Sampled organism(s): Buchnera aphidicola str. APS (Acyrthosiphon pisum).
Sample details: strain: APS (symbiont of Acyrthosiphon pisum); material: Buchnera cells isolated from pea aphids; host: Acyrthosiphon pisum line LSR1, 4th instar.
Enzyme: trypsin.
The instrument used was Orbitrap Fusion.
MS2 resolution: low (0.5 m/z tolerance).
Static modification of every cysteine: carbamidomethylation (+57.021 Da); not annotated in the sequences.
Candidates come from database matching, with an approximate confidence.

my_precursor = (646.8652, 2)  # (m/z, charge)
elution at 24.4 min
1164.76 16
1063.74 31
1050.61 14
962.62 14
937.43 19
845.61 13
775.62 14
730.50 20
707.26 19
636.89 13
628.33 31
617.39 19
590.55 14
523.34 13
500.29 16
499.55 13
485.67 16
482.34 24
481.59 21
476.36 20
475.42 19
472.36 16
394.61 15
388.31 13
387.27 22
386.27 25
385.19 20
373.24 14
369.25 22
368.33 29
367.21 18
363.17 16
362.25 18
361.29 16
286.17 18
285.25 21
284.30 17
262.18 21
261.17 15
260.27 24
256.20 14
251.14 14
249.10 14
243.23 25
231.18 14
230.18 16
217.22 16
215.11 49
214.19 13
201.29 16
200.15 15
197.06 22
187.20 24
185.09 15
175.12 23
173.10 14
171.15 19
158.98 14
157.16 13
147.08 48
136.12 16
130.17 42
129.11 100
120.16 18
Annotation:
ion	m/z
y1 +K	147.08
y6	617.39
y7 +I	730.50
y8 +D	845.61
y10 +FA	1063.74
y11 +T	1164.76
b2 +KT	230.18
b9	962.62
y1-H2O	129.11
y2-H2O	200.15
F immonium	120.16
Best hit: KTFADIGQTIAK (secure)
Modified residues: none
Error: +1.7 ppm
Explained intensity: 24%
Backbone bonds with an ion: 7 of 11
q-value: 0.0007
Source protein: Phosphopentomutase (deoB, P57607)
Residues: 382-393
Observed mass: 1291.716 Da